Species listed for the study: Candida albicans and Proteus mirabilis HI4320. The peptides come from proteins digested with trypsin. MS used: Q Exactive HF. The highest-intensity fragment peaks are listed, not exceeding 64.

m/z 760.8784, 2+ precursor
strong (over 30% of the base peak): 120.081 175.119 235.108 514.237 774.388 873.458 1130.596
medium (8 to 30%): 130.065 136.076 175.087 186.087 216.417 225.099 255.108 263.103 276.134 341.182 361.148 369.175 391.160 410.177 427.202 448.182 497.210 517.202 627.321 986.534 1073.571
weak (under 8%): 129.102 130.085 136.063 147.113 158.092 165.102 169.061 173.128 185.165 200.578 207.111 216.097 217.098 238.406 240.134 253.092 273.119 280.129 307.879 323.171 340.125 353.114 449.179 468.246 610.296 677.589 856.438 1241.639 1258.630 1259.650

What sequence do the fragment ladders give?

The precursor at m/z 760.8784 with charge 2+ has a neutral mass of 1519.742 Da.

y-ion series, C-terminus onward, starting at 19.018 (water plus a proton):
y1 175.119: +156.101 = R
y3 427.202: +252.083 = a gap that could be D + H
y4 514.237: +87.035 = S
y5 627.321: +113.084 = L/I
y6 774.388: +147.067 = F
y7 873.458: +99.070 = V
y8 986.534: +113.076 = L/I
y9 1073.571: +87.037 = S
y10 1130.596: +57.025 = G
Last y -> MH+ (whole peptide): 390.15 = a gap that this step does not resolve

From a start of one proton (1.007), the b ions read from the N-terminal end:
b2 263.103: +262.096 = a gap that could be D + F, or M + M
b3 391.160: +128.057 = Q
b4 448.182: +57.022 = G

What the steps support is [gap 262.096]QGSLVFLS[gap 252.083]R; they leave the rest open. Each L may be isoleucine.

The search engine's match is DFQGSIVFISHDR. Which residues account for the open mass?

262.096 Da is DF, whose residues add up to 262.095.
252.083 Da is HD, whose residues add up to 252.086.
Its calculated mass is 1519.742 Da, and the precursor gives 1519.742.

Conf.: confident
Ions assigned:
120.081  imm F
158.092  y1-NH3+
175.119  y1+
186.087  internal QG
225.099  internal SH
235.108  a2+
253.092  internal HD
263.103  b2+
273.119  y2-NH3+
276.134  internal FQ
340.125  internal SHD
391.160  b3+
410.177  y3-NH3+
427.202  y3+
448.182  b4+
497.210  y4-NH3+
514.237  y4+
517.202  b5-H2O+
610.296  y5-NH3+
627.321  y5+
774.388  y6+
856.438  y7-NH3+
873.458  y7+
986.534  y8+
1073.571  y9+
1130.596  y10+